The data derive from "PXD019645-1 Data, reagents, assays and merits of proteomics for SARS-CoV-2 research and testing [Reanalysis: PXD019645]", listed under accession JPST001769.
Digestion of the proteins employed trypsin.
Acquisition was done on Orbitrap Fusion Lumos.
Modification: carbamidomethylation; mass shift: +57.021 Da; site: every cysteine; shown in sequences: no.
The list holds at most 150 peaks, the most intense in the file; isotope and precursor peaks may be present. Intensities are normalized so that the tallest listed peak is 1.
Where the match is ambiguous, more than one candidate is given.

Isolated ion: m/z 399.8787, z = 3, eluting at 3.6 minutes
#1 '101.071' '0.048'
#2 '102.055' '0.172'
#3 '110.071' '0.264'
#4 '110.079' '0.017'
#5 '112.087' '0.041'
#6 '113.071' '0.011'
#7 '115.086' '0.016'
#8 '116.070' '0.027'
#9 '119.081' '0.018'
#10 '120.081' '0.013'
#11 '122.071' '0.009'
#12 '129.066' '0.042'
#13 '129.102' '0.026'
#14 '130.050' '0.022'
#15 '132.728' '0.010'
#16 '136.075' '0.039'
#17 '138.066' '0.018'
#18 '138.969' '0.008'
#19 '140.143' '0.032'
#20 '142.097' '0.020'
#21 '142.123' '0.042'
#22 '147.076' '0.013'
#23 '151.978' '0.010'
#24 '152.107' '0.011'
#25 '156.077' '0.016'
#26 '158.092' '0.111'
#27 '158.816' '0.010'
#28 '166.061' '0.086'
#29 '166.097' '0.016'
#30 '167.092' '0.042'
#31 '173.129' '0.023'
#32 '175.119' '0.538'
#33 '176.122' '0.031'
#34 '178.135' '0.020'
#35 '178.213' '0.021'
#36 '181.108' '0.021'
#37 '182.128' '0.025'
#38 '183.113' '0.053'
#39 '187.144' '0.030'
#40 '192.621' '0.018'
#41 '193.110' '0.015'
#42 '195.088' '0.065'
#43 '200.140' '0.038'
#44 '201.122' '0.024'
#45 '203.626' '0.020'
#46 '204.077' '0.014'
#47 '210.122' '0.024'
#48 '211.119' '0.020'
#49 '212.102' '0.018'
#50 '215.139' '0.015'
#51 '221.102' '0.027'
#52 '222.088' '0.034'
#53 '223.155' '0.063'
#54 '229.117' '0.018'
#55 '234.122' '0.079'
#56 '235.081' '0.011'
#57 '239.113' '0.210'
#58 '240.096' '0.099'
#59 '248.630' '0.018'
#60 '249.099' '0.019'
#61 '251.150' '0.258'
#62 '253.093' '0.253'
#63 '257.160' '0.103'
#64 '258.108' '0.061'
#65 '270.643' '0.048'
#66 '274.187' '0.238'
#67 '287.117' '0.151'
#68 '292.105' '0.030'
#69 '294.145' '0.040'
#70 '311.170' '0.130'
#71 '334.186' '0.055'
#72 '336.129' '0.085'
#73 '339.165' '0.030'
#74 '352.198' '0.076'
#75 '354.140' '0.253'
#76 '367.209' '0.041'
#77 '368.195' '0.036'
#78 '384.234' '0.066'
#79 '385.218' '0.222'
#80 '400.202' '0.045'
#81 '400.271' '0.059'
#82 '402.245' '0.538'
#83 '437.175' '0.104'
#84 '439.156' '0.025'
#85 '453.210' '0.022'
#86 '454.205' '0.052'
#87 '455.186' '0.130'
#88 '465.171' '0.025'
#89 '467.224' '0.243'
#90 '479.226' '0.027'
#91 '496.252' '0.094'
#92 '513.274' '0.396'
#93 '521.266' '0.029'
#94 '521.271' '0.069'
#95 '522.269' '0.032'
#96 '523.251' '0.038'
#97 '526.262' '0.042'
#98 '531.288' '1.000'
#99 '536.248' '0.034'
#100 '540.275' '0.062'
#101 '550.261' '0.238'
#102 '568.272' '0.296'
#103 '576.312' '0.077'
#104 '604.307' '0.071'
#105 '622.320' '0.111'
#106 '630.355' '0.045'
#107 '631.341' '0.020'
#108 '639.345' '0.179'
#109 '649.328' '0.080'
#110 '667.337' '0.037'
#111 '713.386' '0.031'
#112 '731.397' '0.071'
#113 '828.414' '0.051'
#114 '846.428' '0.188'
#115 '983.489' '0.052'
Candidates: {"LTHDTVEQVR": "secure, 99%"}
Theoretical neutral mass: 1196.6149 Da | Explained intensity: 71% | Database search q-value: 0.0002 | Measured neutral mass: 1196.614 Da | Residues whose order the peaks leave open: L1-T2
Fragment assignments: 175.119 -> y1, 274.187 -> y2, 402.245 -> y3, 531.288 -> y4, 630.355 -> y5, 731.397 -> y6, 846.428 -> y7, 983.489 -> y8, 215.139 -> b2, 352.198 -> b3, 467.224 -> b4, 568.272 -> b5, 667.337 -> b6, 158.092 -> y1-NH3, 257.160 -> y2-NH3, 384.234 -> y3-H2O, 385.218 -> y3-NH3, 193.110 -> y3-NH3^2, 513.274 -> y4-H2O, 713.386 -> y6-H2O, 828.414 -> y7-H2O, 334.186 -> b3-H2O, 550.261 -> b5-H2O, 649.328 -> b6-H2O, 187.144 -> a2, 540.275 -> a5, 639.345 -> a6, 173.129 -> int. TV-CO, 183.113 -> int. TV-H2O, 201.122 -> int. TV, 211.119 -> int. TH-CO, 221.102 -> int. TH-H2O, 229.117 -> int. VE, 239.113 -> int. TH, 240.096 -> int. EQ-H2O, 253.093 -> int. HD, 258.108 -> int. EQ, 336.129 -> int. THD-H2O, 354.140 -> int. THD, 453.210 -> int. HDTV, 455.186 -> int. THDT, 101.071 -> immonium Q, 102.055 -> immonium E, 110.071 -> immonium H, 112.087 -> immonium R-NH3, 176.122 -> y1 13C